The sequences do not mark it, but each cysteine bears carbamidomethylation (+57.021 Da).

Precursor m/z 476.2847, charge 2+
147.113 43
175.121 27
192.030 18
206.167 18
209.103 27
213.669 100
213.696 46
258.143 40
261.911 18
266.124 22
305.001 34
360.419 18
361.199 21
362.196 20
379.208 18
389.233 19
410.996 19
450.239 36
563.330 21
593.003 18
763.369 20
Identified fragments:
- y1, 147.113
- y3, 389.233
- b4, 450.239
- b5, 563.330
- y2-H2O, 258.143
- int. HQI, 379.208
Possible sequences:
1) IAHQIIEK (fairly high)
Modifications: none | Formula: C43H74N12O12 | Monoisotopic mass: 950.5549 Da | Precursor mass error: -0.1 ppm | Intensity explained: 29% | Bonds covered: 3 of 7 | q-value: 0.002 | Taxon: Mycobacterium tuberculosis | Residues whose order the peaks leave open: I1-Q4, I6-E7

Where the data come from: Material from Mycobacterium tuberculosis was analysed. Sample conditions: material: cells; medium: Middlebrook 7H9 with OADC; extract: whole-cell lysate, in-gel trypsin digest. Enzymatic digestion was performed using trypsin. Data were collected on Q Exactive.